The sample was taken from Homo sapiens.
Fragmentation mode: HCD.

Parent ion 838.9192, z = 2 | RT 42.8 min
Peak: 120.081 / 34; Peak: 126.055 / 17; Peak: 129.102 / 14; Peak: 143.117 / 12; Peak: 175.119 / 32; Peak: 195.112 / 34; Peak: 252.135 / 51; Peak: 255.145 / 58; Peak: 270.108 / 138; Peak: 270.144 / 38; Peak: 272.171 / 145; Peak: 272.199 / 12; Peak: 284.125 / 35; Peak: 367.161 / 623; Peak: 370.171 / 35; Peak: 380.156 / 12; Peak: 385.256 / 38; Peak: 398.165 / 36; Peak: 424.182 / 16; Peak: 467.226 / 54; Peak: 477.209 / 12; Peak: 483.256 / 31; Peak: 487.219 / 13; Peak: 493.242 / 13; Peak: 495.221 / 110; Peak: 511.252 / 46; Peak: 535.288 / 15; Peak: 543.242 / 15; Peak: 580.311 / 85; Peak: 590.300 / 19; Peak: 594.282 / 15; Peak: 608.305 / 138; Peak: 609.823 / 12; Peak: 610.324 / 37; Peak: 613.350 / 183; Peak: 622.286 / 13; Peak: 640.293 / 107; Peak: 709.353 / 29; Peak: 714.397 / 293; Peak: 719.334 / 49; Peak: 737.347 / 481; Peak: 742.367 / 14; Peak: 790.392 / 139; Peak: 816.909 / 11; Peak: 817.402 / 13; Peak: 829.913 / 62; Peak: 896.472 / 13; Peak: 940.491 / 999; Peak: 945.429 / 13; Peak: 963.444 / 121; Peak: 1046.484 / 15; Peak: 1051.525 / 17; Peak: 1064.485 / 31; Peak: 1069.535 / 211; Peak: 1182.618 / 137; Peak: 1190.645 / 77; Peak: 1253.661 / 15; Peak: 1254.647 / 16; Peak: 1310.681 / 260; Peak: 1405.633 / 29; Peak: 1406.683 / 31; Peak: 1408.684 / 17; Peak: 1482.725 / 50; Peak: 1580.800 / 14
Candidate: PPGDGALEPETPMLPR [almost certain, 99%]
PTMs: none | Theoretical neutral mass: 1675.8240 Da | Cleavages seen: 13 of 15 | From protein: Reticulon-1 (RTN1, Q16799) | Organism: Homo sapiens
Annotated peaks:
940.491	y8
367.161	b4
737.347	b8
714.397	y6
1310.681	y12
1069.535	y9
613.350	y5
272.171	y2
790.392	y15^2
608.305	b7
270.108	int PGD
1182.618	y10
963.444	b10
495.221	b6
580.311	a7
829.913	p-18^2
255.145	y2-17
467.226	a6
252.135	b3
1482.725	y14
719.334	b8-18
511.252	int PGDGAL
385.256	y3
398.165	int PGDGA
195.112	b2
175.119	y1
1064.485	b11
709.353	a8
1051.525	y9-18
1408.684	y13-17
424.182	b5
1046.484	b11-18
1253.661	y11
945.429	b10-18
477.209	b6-18